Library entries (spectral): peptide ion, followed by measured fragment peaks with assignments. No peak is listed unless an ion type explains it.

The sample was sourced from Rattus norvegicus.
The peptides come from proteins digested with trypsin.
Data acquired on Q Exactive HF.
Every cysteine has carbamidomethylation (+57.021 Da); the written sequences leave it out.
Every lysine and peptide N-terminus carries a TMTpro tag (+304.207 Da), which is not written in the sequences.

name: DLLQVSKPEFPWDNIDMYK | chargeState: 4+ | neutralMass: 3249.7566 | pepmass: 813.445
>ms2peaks
120.081 <10> immonium F
136.076 <6> immonium Y
227.103 <6> PE internal
284.139 <6> PW internal
305.214 <9> whole tag
374.171 <5> PEF internal
399.166 <8> PWD internal
420.241 <7> b1+
451.320 <37> y1+
513.209 <8> PWDN internal
533.325 <17> b2+
614.383 <41> y2+
626.292 <6> PWDNI internal
646.410 <24> b3+
741.320 <9> PWDNID internal
745.424 <22> y3+
774.468 <25> b4+
860.451 <47> y4+
873.536 <12> b5+
960.569 <7> b6+
1364.876 <18> a7+
1374.859 <22> b7-H2O+
1392.871 <100> b7+
1485.738 <5> y9+
1618.966 <35> b9+
1738.039 <20> a10+
1766.034 <49> b10+
2164.198 <8> b13+
2278.236 <12> b14+
END
Estimated confidence: near certain, 99%

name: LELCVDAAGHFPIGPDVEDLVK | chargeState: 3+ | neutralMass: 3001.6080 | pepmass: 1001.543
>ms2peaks
110.071 <94> immonium H
120.081 <10> immonium F
285.135 <9> HF internal
305.214 <8> whole tag
418.298 <15> b1+
451.320 <45> y1+
480.246 <5> PIGPD internal
547.341 <14> b2+
550.388 <19> y2+
660.425 <17> b3+
663.472 <24> y3+
778.500 <17> y4+
820.455 <24> b4+
907.542 <19> y5+
919.524 <18> b5+
1006.610 <14> y6+
1034.549 <44> b6+
1105.589 <33> b7+
1176.626 <41> b8+
1218.692 <23> y8+
1233.647 <100> b9+
1275.714 <41> y9+
1342.710 <75> a10+
1370.705 <93> b10+
1388.798 <6> y10+
1485.849 <84> y11+
1489.779 <38> a11+
1499.761 <6> b11-H2O+
1517.774 <62> b11+
1614.824 <8> b12+
1632.919 <20> y12+
1727.910 <17> b13+
1784.926 <8> b14+
1997.013 <7> b16+
2340.150 <9> b19+
3002.616 <32> parent+
END
Estimated confidence: near certain, 99%

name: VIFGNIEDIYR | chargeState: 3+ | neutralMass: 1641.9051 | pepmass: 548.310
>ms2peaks
120.081 <100> immonium F
136.076 <11> immonium Y
158.092 <4> y1-NH3+
172.072 <6> GN internal
175.119 <21> y1+
177.102 <2> FG-CO internal
205.097 <4> FG internal
215.139 <2> IE-CO internal
243.134 <2> IE internal
245.077 <4> ED internal
305.214 <11> whole tag
319.140 <5> FGN internal
321.156 <14> y2-NH3+
338.182 <11> y2+
358.161 <4> IED internal
376.288 <17> a1+
404.283 <75> b1+
434.238 <1> y3-NH3+
451.266 <33> y3+
489.372 <6> a2+
517.367 <92> b2+
566.293 <44> y4+
636.441 <3> a3+
664.435 <21> b3+
677.325 <11> y5-H2O+
678.312 <2> y5-NH3+
695.336 <74> y5+
721.457 <26> b4+
807.505 <10> a5+
808.419 <18> y6+
835.499 <43> b5+
905.436 <5> y7-NH3+
922.463 <9> y7+
962.458 <17> y8-NH3+
979.484 <16> y8+
1109.527 <6> y9-NH3+
1126.554 <4> y9+
END
Estimated confidence: near certain, 99%

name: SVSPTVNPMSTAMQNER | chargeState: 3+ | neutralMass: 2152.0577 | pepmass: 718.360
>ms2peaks
175.119 <44> y1+
305.215 <42> whole tag
392.247 <17> b1+
491.315 <23> b2+
546.263 <11> y4+
560.337 <15> b3-H2O+
578.348 <90> b3+
677.304 <28> y5+
748.341 <31> y6+
758.440 <54> b5-H2O+
776.449 <59> b5+
847.521 <11> a6+
849.388 <29> y7+
857.505 <15> b6-H2O+
875.518 <22> b6+
936.421 <93> y8+
989.564 <33> b7+
1067.463 <30> y9+
1164.515 <100> y10+
1278.553 <22> y11+
END
Estimated confidence: near certain, 99%

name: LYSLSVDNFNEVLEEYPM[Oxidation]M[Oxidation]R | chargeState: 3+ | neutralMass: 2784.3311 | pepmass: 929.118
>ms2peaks
120.081 <100> immonium F
136.076 <29> immonium Y
244.093 <19> NE internal
305.214 <23> whole tag
418.299 <34> b1+
502.244 <45> y4-CH4SO+
566.242 <44> y4+
581.362 <38> b2+
650.382 <20> b3-H2O+
665.308 <31> y5-CH4SO+
668.395 <54> b3+
729.305 <28> y5+
763.468 <25> b4-H2O+
781.479 <79> b4+
794.350 <28> y6-CH4SO+
850.500 <79> b5-H2O+
868.510 <78> b5+
923.392 <42> y7-CH4SO+
949.568 <49> b6-H2O+
967.579 <28> b6+
987.392 <23> y7+
1036.477 <58> y8-CH4SO+
1082.605 <58> b7+
1100.476 <29> y8+
1135.546 <20> y9-CH4SO+
1196.648 <55> b8+
1343.719 <74> b9+
1569.778 <28> b11-NH3+
1586.803 <75> b11+
END
Estimated confidence: near certain, 99%

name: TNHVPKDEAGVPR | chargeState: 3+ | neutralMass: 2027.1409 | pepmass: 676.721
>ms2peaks
110.071 <21> immonium H
175.119 <9> y1+
255.145 <7> y2-NH3+
272.172 <10> y2+
305.214 <7> whole tag
329.186 <11> b3++
378.720 <5> b4++
406.262 <5> b1+
499.298 <14> y5+
520.305 <18> b2+
628.341 <21> y6+
629.371 <6> a3+
645.389 <5> PKD internal
657.363 <28> b3+
728.435 <7> a4+
743.369 <5> y7+
756.432 <22> b4+
829.463 <4> b10++
1272.723 <100> y9+
1371.794 <18> y10+
1508.849 <7> y11+
1622.897 <6> y12+
1756.984 <6> b11+
END
Estimated confidence: near certain, 99%